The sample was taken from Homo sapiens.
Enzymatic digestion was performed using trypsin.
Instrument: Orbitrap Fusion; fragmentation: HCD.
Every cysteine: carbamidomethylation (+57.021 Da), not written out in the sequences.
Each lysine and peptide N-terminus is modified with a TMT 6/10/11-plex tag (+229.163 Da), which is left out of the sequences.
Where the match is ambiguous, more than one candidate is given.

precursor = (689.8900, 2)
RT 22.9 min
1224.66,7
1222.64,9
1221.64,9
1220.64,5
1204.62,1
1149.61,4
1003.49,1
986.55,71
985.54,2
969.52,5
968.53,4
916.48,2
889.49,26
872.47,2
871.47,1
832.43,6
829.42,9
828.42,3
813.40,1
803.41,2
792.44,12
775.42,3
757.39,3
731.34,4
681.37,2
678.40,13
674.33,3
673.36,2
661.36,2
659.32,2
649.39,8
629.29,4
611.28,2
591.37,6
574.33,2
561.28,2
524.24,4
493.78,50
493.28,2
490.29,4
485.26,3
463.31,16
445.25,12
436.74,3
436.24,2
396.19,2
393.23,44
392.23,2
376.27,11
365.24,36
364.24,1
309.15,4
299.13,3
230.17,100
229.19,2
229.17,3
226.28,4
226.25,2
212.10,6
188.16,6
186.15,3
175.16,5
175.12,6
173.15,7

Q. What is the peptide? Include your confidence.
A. YPPNSQSK
Reliability: 99%

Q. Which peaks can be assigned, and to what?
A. 212.10 -> PN internal | 230.17 -> cleaved tag | 299.13 -> PNS internal | 309.15 -> PPN internal | 365.24 -> a(1) | 376.27 -> y(1) | 393.23 -> b(1) | 396.19 -> PPNS internal | 436.24 -> y(6)-H2O^2+ | 436.74 -> y(6)-NH3^2+ | 445.25 -> y(6)^2+ | 463.31 -> y(2) | 485.26 -> y(7)-NH3^2+ | 490.29 -> b(2) | 493.78 -> y(7)^2+ | 524.24 -> PPNSQ internal | 574.33 -> y(3)-NH3 | 591.37 -> y(3) | 611.28 -> PPNSQS internal | 661.36 -> y(4)-NH3 | 678.40 -> y(4) | 681.37 -> precursor-NH3^2+ | 775.42 -> y(5)-NH3 | 792.44 -> y(5) | 872.47 -> y(6)-NH3 | 889.49 -> y(6) | 968.53 -> y(7)-H2O | 969.52 -> y(7)-NH3 | 986.55 -> y(7)

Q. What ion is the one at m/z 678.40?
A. mz=678.40; ion=y(4); description=the last 4 residues (SQSK), charge 1+

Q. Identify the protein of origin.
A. Aldehyde dehydrogenase family 3 member A2 (ALDH3A2, P51648), residues 440 to 447.

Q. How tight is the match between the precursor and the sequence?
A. Using the theoretical m/z of 689.8902, one obtains an error of -0.3 ppm.

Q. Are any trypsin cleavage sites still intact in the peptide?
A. Missed cleavages: none.